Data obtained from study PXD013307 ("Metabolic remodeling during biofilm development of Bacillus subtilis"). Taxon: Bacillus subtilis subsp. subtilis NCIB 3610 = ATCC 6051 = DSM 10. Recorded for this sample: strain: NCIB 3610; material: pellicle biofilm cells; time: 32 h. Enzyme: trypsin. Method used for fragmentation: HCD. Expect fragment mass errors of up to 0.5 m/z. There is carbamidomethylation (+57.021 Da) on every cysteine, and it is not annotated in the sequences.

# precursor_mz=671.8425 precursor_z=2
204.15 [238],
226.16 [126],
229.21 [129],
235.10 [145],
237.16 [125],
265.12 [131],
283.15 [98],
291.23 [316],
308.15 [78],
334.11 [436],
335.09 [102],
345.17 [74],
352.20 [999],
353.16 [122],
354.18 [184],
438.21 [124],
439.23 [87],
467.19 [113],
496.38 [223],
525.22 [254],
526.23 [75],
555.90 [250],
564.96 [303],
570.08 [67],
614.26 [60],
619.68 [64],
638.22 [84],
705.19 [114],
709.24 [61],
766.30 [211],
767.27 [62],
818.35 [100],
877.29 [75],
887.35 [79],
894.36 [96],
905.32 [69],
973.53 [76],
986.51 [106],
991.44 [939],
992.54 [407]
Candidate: DVHPQGAISFSGK - high, 99%
Mods: none
Molecular formula: C59H91N17O19
Theoretical neutral mass: 1341.6677 Da
Precursor error: +2.0 ppm
Matched intensity: 77%
Bond coverage: 11 of 12
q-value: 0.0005
Protein: Iron-uptake system-binding protein (feuA, P40409)
Protein positions: 73-85
Organism: Bacillus subtilis
Neutral mass: 1341.670 Da
Residues the ladder does not order: G12-K13
What each peak is:
ion	m/z
y2	204.15
y3	291.23
b3-H2O	334.11
b3	352.20
b3 M+1	353.16
y4	438.21
y10^2	496.38
y5	525.22
y5 M+1	526.23
y11-H2O^2	555.90
y11^2	564.96
y12^2	614.26
y6	638.22
b7	705.19
y7	709.24
y8	766.30
y8 M+1	767.27
b8	818.35
b9-H2O	887.35
y9	894.36
b9	905.32
y10-H2O	973.53
y10	991.44
y10 M+1	992.54